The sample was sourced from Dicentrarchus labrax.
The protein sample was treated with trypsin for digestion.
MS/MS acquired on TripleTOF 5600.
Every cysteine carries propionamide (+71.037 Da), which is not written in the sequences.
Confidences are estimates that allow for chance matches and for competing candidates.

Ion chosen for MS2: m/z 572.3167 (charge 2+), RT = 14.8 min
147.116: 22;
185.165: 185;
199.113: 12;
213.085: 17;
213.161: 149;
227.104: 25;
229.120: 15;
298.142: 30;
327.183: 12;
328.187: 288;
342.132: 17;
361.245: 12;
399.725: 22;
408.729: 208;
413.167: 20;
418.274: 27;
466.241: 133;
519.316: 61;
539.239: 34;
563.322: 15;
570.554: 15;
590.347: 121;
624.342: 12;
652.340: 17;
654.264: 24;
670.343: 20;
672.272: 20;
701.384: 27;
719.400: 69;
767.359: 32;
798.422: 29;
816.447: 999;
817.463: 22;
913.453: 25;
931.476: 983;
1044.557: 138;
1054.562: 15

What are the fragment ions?
y1 = 147.116; y3 = 361.245; y4 = 418.274; y5 = 519.316; y6 = 590.347; y7 = 719.400; y8 = 816.447; y8 2+ = 408.729; y9 = 931.476; y9 2+ = 466.241; y10 = 1044.557; b2 = 213.161; b3 = 328.187; y7-H2O = 701.384; y8-H2O 2+ = 399.725; y9-H2O = 913.453; a2 = 185.165; precursor-H2O 2+ = 563.322; PE internal = 227.104; LD internal = 229.120; PEA internal = 298.142; DPE internal = 342.132; DPEA internal = 413.167

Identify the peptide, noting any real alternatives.
VLDPEATGTIK, 0.99

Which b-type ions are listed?
b2 and b3.

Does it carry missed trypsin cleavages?
Zero missed sites.

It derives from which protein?
Myosin light chain, phosphorylatable, fast skeletal muscle a (A0A8C4ETU2), residues 130 to 140 (shared; other genes: 1).

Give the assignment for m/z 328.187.
The ion b3 gives the peak at m/z 328.187; it corresponds to the first 3 residues (VLD), charge 1+.